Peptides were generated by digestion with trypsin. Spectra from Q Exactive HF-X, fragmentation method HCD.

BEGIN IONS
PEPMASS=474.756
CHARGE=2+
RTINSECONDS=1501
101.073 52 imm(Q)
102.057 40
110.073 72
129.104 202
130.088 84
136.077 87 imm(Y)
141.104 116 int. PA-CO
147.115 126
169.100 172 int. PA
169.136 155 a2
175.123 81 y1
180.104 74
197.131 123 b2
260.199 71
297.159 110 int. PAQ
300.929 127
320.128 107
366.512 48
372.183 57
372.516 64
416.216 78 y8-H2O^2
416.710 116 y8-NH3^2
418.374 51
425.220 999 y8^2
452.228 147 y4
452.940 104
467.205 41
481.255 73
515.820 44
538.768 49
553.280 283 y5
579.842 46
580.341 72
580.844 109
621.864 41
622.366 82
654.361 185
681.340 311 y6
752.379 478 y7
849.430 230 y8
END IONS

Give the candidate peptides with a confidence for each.
VPAQTGGYR (confidence 99%)

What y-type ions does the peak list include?
y1, y4, y5, y6, y7 and y8.

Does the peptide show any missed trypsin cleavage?
No.

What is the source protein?
Arginine repressor (argR, A0AAW9K503, Carnobacterium maltaromaticum), residues 53 to 61.

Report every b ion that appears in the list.
b2.